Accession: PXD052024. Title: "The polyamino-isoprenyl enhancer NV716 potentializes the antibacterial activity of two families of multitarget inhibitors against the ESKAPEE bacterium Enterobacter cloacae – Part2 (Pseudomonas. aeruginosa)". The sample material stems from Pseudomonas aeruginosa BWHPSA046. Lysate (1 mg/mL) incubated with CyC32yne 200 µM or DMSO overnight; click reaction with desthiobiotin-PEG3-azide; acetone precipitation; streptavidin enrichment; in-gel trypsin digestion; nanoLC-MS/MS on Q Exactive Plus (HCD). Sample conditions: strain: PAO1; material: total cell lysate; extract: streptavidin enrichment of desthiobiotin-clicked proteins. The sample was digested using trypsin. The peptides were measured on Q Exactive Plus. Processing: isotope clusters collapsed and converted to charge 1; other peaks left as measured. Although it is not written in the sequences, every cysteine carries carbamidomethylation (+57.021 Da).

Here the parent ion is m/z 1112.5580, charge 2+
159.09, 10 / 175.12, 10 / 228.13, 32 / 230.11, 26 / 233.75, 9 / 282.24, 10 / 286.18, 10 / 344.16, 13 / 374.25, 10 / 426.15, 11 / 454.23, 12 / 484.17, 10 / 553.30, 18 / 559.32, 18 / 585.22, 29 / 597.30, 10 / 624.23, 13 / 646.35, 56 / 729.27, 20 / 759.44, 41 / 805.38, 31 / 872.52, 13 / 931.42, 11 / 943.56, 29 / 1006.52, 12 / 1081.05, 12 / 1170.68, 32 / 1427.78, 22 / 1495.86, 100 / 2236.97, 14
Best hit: (pyro)-QAEGDTGSPEVQVALLSANINK
Estimated probability: 0.90
Modified residues: cyclisation to pyroglutamate on the N-terminus | Chemical formula: C94H154N26O36 | Monoisotopic mass: 2223.1019 Da | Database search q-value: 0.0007 | Taxon: Pseudomonas aeruginosa | Precursor neutral mass: 2223.101 Da | Residues the ladder does not order: Q1-D5, G7-S8, P9-V11, Q12-V13, A18-N19, I20-K22
Fragment ions: 228.13 [int VQ]; 374.25 [y3]; 454.23 [int PEVQ]; 484.17 [b5]; 553.30 [int PEVQV]; 559.32 [y5]; 585.22 [b6]; 624.23 [b7-18]; 646.35 [y6]; 729.27 [b8]; 759.44 [y7]; 872.52 [y8]; 943.56 [y9]; 1170.68 [y11]; 1495.86 [y14]